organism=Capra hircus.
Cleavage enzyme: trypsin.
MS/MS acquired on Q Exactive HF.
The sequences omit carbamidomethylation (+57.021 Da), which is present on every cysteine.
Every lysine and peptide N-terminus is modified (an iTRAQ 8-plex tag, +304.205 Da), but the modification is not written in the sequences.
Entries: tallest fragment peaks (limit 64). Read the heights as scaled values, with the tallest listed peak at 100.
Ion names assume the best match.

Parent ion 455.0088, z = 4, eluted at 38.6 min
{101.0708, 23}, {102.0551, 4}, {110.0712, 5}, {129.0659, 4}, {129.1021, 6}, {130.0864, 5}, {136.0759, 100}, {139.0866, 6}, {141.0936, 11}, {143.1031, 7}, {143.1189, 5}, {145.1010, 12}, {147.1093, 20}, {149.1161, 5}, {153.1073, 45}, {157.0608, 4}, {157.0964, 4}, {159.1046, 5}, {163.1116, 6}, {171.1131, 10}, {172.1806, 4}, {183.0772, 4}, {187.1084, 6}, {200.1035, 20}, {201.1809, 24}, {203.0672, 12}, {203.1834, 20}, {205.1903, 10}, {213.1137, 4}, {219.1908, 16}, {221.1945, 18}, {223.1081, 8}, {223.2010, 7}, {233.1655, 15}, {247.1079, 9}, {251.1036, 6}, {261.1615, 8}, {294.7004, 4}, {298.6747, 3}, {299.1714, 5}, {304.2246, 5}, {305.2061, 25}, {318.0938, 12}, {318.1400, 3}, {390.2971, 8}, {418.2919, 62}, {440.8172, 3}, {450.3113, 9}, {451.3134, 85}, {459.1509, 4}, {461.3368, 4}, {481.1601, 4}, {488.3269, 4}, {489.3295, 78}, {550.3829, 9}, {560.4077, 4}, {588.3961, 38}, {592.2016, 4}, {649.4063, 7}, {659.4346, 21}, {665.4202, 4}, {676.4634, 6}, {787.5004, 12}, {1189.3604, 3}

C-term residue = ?
Lysine, written K.

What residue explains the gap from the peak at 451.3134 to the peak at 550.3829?
With a residue mass of 99.0684, valine (V) matches the gap of 99.0695.

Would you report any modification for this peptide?
No, nothing to report.

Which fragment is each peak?
451.3134 is y1, 550.3829 is y2, 418.2919 is b1, 489.3295 is b2, 588.3961 is b3, 659.4346 is b4, 787.5004 is b5, 390.2971 is a1, 461.3368 is a2, 560.4077 is a3, 171.1131 is int AV, 200.1035 is int AQ, 299.1714 is int VAQ, 101.0708 is Q immonium, 136.0759 is Y immonium

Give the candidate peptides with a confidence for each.
IAVAQYSDDVK 0.99

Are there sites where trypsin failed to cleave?
None present.

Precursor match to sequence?
Since the calculated m/z is 455.0121, the error works out to -7.2 ppm.

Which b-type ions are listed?
b1, b2, b3, b4 and b5.

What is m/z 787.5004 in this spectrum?
m/z 787.5004, ion b5, the first 5 residues (IAVAQ), charge 1+.